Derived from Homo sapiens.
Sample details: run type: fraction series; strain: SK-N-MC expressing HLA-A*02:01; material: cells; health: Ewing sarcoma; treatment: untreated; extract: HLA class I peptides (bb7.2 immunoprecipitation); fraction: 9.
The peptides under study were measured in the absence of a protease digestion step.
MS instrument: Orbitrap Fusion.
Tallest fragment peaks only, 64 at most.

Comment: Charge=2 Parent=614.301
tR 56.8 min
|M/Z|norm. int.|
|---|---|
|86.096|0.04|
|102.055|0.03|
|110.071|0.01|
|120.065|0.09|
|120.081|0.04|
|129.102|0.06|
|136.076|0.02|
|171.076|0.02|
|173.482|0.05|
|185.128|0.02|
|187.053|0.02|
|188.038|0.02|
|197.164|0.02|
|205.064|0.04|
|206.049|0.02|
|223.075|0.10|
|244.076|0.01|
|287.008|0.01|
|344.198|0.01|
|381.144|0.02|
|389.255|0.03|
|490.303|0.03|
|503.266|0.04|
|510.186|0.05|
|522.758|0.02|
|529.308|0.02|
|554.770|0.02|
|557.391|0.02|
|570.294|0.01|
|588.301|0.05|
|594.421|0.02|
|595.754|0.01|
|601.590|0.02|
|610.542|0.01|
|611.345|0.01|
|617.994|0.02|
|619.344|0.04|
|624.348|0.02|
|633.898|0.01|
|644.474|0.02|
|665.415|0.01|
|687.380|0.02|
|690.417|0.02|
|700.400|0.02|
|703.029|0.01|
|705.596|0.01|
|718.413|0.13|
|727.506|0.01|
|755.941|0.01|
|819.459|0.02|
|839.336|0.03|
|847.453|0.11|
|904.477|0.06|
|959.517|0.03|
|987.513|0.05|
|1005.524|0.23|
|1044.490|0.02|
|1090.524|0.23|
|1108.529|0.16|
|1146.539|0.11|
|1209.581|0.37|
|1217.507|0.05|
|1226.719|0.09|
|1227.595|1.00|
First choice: KLFTEVEGTCT
Estimated confidence: firm
Modified residues: none | Elemental formula: C53H86N12O19S | Matched intensity: 66% | Bonds covered: 8 of 10 | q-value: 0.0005 | Source protein: DNA-directed RNA polymerase II subunit RPB7 (POLR2G, P62487) | Residues whose order the peaks leave open: K1-F3
Ion assignments:
ion	m/z
y1 +T	120.07
y2 +C	223.08
y4 +GT	381.14
y5 +E	510.19
b3 +KLF	389.26
b4 +T	490.30
b5 +E	619.34
b6 +V	718.41
b7 +E	847.45
b8 +G	904.48
b9 +T	1005.52
b9^2	503.27
b10 +C	1108.53
b10^2	554.77
y1-H2O	102.06
y2-H2O	205.06
b6-H2O	700.40
b9-H2O	987.51
b10-H2O	1090.52
a6	690.42
a7	819.46
parent	1227.60
imm L/I	86.10
imm F	120.08